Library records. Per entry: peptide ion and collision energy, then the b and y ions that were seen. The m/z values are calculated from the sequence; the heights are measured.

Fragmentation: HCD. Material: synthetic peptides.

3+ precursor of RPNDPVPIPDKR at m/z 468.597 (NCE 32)
889.489=20 <b8>, 725.430=999 <y6>, 679.352=719 <b6>, 628.378=50 <y5>, 580.284=759 <b5>,
515.294=759 <y4>, 483.231=989 <b4>, 418.241=40 <y3>, 388.706=30 <b7++>, 368.204=40 <b3>,
363.219=70 <y6++>, 340.180=30 <b6++>, 303.214=889 <y2>, 290.646=180 <b5++>, 258.150=120 <y4++>,
254.161=30 <b2>, 242.119=50 <b4++>, 175.119=170 <y1>

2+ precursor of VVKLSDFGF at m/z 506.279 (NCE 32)
912.483=180 <y8>, 846.472=80 <b8>, 813.414=619 <y7>, 789.451=40 <b7>, 685.319=40 <y6>,
642.382=140 <b6>, 572.235=20 <y5>, 527.355=50 <b5>, 440.323=90 <b4>, 370.176=60 <y3>,
327.239=20 <b3>, 321.695=20 <b6++>, 223.108=569 <y2>, 199.144=150 <b2>, 166.086=999 <y1>

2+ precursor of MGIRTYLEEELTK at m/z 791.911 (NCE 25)
1436.709=666 <b12>, 1335.661=999 <b11>, 1222.577=999 <b10>, 1093.535=666 <b9>, 964.492=333 <b8>,
718.858=666 <b12++>, 619.330=333 <y5>, 611.792=666 <b10++>, 547.271=333 <b9++>, 490.287=333 <y4>,
361.245=666 <y3>, 248.160=999 <y2>, 147.113=666 <y1>

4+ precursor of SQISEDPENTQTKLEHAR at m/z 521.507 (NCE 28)
982.543=20 <y8>, 877.919=370 <y15++>, 854.484=70 <y7>, 834.403=190 <y14++>, 769.882=390 <y13++>,
757.336=20 <b7>, 753.437=40 <y6>, 712.368=999 <y12++>, 663.842=180 <y11++>, 660.284=120 <b6>,
625.342=100 <y5>, 623.310=80 <y16+++>, 599.320=539 <y10++>, 585.615=50 <y15+++>, 556.604=20 <y14+++>,
545.257=30 <b5>, 542.299=150 <y9++>, 513.590=90 <y13+++>, 512.258=90 <y4>, 491.775=40 <y8++>,
475.248=539 <y12+++>, 427.746=40 <y7++>, 416.214=40 <b4>, 383.215=80 <y3>, 377.222=20 <y6++>,
361.868=20 <y9+++>, 329.182=170 <b3>, 246.156=30 <y2>, 216.098=849 <b2>, 175.119=40 <y1>

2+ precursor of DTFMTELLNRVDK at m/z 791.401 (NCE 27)
1435.689=260 <b12>, 1365.719=90 <y11>, 1320.662=230 <b11>, 1221.593=110 <b10>, 1218.651=360 <y10>,
1087.611=999 <y9>, 986.563=589 <y8>, 951.449=80 <b8>, 857.520=599 <y7>, 838.365=170 <b7>,
744.436=649 <y6>, 733.887=539 <y12++>, 725.281=180 <b6>, 683.363=749 <y11++>, 631.352=589 <y5>,
611.300=90 <b10++>, 609.829=410 <y10++>, 596.238=150 <b5>, 544.309=170 <y9++>, 517.309=130 <y4>,
495.191=190 <b4>, 493.785=20 <y8++>, 364.150=529 <b3>, 361.208=130 <y3>, 262.140=350 <y2>,
217.082=180 <b2>, 147.113=300 <y1>

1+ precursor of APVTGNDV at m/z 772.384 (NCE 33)
701.346=381 <y7>, 655.305=355 <b7>, 540.278=237 <b6>, 505.225=723 <y5>, 426.235=210 <b5>,
404.178=79 <y4>, 369.213=513 <b4>, 347.156=145 <y3>, 268.166=526 <b3>, 233.113=118 <y2>,
169.097=999 <b2>, 118.086=105 <y1>

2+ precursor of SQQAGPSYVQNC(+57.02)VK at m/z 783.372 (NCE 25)
1419.632=20 <b13>, 1350.647=150 <y12>, 1320.564=10 <b12>, 1222.589=569 <y11>, 1151.551=999 <y10>,
1094.530=669 <y9>, 1046.490=20 <b10>, 997.477=50 <y8>, 918.432=40 <b9>, 910.445=100 <y7>,
819.363=30 <b8>, 747.382=200 <y6>, 739.856=30 <y13++>, 675.827=370 <y12++>, 656.300=20 <b7>,
648.313=190 <y5>, 611.798=30 <y11++>, 576.279=70 <y10++>, 547.769=50 <y9++>, 520.255=120 <y4>,
472.215=170 <b5>, 415.194=310 <b4>, 406.212=50 <y3>, 344.156=390 <b3>, 246.181=30 <y2>,
216.098=340 <b2>, 147.113=60 <y1>

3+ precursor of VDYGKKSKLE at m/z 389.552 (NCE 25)
789.483=30 <y7>, 604.366=30 <y5>, 534.290=999 <y9++>, 476.777=430 <y8++>, 476.271=30 <y4>,
395.245=70 <y7++>, 261.145=20 <y2>, 215.103=50 <b2>, 148.060=20 <y1>

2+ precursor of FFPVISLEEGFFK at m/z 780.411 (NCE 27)
1265.678=450 <y11>, 1168.625=110 <y10>, 1119.572=20 <b10>, 1069.556=500 <y9>, 956.472=410 <y8>,
869.440=90 <y7>, 756.356=100 <y6>, 706.877=60 <y12++>, 633.342=999 <y11++>, 627.314=60 <y5>,
604.349=20 <b5>, 535.282=20 <y9++>, 498.271=50 <y4>, 491.265=30 <b4>, 441.250=20 <y3>,
392.197=50 <b3>, 295.144=150 <b2>, 294.181=30 <y2>, 147.113=20 <y1>